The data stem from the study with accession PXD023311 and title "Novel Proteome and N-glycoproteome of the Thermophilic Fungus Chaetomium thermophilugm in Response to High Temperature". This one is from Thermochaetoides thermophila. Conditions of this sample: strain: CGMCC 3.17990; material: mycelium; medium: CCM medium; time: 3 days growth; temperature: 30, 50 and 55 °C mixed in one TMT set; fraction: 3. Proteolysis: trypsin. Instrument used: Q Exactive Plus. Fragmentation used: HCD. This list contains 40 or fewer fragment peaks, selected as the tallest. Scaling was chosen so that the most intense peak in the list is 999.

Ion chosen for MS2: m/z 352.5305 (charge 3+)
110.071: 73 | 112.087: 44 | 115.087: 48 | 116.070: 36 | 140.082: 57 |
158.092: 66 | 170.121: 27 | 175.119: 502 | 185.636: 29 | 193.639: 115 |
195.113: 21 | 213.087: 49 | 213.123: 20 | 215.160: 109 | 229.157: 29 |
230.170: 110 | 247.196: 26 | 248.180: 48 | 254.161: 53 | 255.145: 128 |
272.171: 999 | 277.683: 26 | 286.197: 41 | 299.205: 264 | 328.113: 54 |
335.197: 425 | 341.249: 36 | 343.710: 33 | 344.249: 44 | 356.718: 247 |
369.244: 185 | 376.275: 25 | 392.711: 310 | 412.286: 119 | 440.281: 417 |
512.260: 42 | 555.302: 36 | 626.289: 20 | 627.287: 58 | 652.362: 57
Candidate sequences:
* (tmt)-RAPDDPR 99%
Mods: a TMT 6/10/11-plex tag on the N-terminus; Calculated monoisotopic mass: 1054.5722 Da; Cleavages seen: 6 of 6; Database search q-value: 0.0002; Protein match: Putative heat shock protein (CTHT_0055270, G0SBY8); Position in protein: 420-426; Species: Chaetomium thermophilum; Neutral mass: 1054.570 Da
Identified fragments: 112.087: immonium R-NH3 | 158.092: y1-NH3 | 175.119: y1 | 193.639: b1 2+ | 213.087: int PD | 229.157: b2 2+ | 230.170: whole tag | 254.161: y2-H2O | 255.145: y2-NH3 | 272.171: y2 | 277.683: b3 2+ | 328.113: int PDD | 335.197: b4 2+ | 392.711: b5 2+ | 440.281: b2-NH3 | 652.362: b4-NH3